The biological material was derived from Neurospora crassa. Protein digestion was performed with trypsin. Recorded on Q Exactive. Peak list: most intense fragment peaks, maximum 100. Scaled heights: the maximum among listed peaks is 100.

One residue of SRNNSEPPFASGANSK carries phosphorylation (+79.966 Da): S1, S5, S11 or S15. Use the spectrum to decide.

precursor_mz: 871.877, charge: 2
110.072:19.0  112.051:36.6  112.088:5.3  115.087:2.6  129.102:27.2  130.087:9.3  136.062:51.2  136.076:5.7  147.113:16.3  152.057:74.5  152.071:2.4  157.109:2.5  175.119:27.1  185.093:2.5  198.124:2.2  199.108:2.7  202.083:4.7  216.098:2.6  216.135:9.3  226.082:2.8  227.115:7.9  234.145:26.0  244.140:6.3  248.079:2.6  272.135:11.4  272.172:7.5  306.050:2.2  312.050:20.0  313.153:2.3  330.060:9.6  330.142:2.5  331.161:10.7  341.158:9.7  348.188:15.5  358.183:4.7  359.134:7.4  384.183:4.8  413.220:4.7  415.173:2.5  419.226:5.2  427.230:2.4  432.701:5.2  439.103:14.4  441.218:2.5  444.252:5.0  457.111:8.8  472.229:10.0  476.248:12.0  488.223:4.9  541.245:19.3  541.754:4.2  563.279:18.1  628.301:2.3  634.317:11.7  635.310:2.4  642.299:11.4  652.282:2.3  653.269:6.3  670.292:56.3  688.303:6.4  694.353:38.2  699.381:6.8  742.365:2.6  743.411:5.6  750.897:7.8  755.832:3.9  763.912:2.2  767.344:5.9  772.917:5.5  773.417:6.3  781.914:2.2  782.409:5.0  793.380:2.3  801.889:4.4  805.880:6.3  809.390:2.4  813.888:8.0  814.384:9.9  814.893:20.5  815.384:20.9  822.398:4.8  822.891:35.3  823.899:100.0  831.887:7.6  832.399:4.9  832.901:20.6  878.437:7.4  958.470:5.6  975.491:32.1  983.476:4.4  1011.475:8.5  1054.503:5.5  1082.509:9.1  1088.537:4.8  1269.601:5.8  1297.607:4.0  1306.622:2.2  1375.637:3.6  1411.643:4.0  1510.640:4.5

SRNNS[Phospho]EPPFASGANSK, modified at S5. Compatible with b2 at 244.140, b3 at 358.183 and b4 at 472.229: S5. Not compatible: S1. Compatible with y6 at 563.279, y7 at 634.317 and y10 at 975.491: S5. Not compatible: S11. Localization to S5 is in line with y2 at 234.145, y6 at 563.279 and y10 at 975.491; localization to S15 is not.

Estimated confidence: 0.99
Peak annotations: 112.088 is Imm-R-NH3 | 129.102 is y1-H2O | 130.087 is y1-NH3 | 147.113 is y1 | 216.098 is int(ASG) | 216.135 is y2-H2O | 227.115 is b2-NH3 | 234.145 is y2 | 244.140 is b2 | 330.142 is int(SGAN) | 331.161 is y3-NH3 | 341.158 is b3-NH3 | 348.188 is y3 | 358.183 is b3 | 413.220 is int(PPFA) | 419.226 is y4 | 432.701 is b8-H3PO4²⁺ | 472.229 is b4 | 476.248 is y5 | 541.245 is b5-H3PO4 | 541.754 is b10-H3PO4²⁺ | 563.279 is y6 | 634.317 is y7 | 670.292 is b6-H3PO4 | 767.344 is b7-H3PO4 | 822.891 is prec-H3PO4²⁺ | 878.437 is y9 | 958.470 is y10-NH3 | 975.491 is y10 | 1011.475 is b9-H3PO4 | 1082.509 is b10-H3PO4 | 1411.643 is b14-H3PO4